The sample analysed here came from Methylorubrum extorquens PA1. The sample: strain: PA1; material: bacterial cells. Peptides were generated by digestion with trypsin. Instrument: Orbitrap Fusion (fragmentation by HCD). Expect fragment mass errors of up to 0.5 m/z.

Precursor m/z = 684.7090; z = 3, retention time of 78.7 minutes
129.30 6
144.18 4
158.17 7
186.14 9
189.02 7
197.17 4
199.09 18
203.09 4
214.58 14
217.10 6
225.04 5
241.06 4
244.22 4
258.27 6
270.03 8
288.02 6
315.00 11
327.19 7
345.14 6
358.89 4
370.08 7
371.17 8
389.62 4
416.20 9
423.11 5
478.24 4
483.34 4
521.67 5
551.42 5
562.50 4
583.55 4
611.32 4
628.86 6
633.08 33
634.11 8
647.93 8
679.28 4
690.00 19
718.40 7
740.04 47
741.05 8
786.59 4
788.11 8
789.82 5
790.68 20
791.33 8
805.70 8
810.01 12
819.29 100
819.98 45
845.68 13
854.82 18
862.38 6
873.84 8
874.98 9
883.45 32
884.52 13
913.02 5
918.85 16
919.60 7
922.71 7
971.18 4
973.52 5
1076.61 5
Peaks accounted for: {"315.00": "y5(2+)", "633.08": "y11(2+)", "740.04": "y13(2+)", "790.68": "y14(2+)", "819.29": "y15(2+)", "854.82": "y16(2+)", "883.45": "y17(2+)", "918.85": "y18(2+)", "217.10": "b2", "288.02": "b3", "345.14": "b4", "416.20": "b5", "158.17": "y1-NH3", "810.01": "y15-H2O(2+)", "845.68": "y16-H2O(2+)", "199.09": "b2-H2O", "270.03": "b3-H2O", "327.19": "b4-H2O", "189.02": "a2"}
ID: DTAGAGTTLPLPEAEALLRR
How sure: 0.90
Elemental formula: C88H150N26O30 | Precursor mass error: +2.0 ppm | Intensity explained: 53% | Bond coverage: 8 of 19 | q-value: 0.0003 | Neutral mass: 2051.105 Da | Stretches of unproven order: D1-T2, T8-L9, P10-E15, A16-R20